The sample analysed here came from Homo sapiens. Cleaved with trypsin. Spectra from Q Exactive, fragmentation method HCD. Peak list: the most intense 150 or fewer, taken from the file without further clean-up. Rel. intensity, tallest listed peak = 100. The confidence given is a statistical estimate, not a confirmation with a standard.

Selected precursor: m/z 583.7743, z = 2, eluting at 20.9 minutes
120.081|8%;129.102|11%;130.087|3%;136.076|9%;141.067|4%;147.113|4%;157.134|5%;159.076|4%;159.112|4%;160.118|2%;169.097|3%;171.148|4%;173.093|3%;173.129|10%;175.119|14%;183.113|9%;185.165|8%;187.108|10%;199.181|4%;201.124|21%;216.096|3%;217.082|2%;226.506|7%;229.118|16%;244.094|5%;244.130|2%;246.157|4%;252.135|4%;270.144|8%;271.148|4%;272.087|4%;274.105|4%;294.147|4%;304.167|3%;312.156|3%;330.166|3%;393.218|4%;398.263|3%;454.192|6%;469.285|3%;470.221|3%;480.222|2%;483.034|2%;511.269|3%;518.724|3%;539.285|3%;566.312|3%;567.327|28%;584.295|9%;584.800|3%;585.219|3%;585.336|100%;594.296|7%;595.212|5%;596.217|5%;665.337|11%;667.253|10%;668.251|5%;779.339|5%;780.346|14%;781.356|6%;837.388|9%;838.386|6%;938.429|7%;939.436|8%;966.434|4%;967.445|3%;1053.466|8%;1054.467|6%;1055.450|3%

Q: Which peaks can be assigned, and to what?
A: imm(F) at 120.081; y1 at 175.119; a2 at 201.124; b2 at 229.118; int. GDA at 244.094; y2 at 246.157; int. DTG at 274.105; b3-H2O at 312.156; b3 at 330.166; y3 at 393.218; y10-NH3(2+) at 518.724; y5 at 594.296; y6 at 665.337; y8 at 837.388; y8 isotope at 838.386; y9 at 938.429; y9 isotope at 939.436; y10 at 1053.466; y10 isotope at 1054.467

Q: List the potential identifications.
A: LDTGDASNFAR
Probability: 0.99
Could also be: none

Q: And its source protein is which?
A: Pancreatic triacylglycerol lipase (PNLIP, P16233), residues 344 to 354.

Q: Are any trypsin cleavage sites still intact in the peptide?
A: The peptide contains none.

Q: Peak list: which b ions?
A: b2 and b3.

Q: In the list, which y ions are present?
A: y1, y2, y3, y5, y6, y8, y9 and y10.